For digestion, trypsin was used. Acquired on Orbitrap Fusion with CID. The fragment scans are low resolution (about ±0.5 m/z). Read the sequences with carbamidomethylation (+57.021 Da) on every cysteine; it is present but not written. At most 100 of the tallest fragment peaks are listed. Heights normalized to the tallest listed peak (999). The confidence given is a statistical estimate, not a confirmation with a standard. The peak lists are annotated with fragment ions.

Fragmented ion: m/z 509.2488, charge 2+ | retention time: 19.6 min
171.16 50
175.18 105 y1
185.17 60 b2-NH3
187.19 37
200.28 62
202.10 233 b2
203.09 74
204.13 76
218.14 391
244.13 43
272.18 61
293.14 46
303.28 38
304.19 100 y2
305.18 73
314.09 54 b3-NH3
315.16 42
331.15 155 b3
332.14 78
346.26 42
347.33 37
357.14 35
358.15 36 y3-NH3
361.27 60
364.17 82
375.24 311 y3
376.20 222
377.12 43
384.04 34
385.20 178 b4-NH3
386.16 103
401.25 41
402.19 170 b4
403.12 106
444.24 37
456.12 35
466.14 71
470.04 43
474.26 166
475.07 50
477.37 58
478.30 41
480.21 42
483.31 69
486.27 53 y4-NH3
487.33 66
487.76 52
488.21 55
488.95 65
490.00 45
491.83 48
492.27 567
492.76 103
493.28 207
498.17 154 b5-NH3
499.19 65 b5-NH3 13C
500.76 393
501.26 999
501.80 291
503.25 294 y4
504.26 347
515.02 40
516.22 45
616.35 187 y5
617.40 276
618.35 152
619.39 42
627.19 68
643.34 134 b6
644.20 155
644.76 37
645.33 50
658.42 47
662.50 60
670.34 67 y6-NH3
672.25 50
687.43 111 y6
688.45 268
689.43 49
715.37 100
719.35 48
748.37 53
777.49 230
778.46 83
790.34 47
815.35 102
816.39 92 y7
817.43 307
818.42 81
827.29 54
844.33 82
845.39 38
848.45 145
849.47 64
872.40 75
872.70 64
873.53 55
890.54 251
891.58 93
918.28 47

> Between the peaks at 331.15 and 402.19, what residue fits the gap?
A residue mass of 71.04, that of alanine (A), matches the observed gap of 71.04.

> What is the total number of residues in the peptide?
9 residues long.

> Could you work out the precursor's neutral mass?
The expression (m/z − 1.00728) × 2 evaluates to 1016.483 Da.

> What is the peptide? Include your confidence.
SNEALQAER
ID confidence: 99%

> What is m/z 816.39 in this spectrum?
The peak at m/z 816.39 is y7: the last 7 residues (EALQAER), charge 1+.

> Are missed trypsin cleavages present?
Zero missed sites.

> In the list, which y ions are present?
y1, y2, y3, y4, y5, y6 and y7.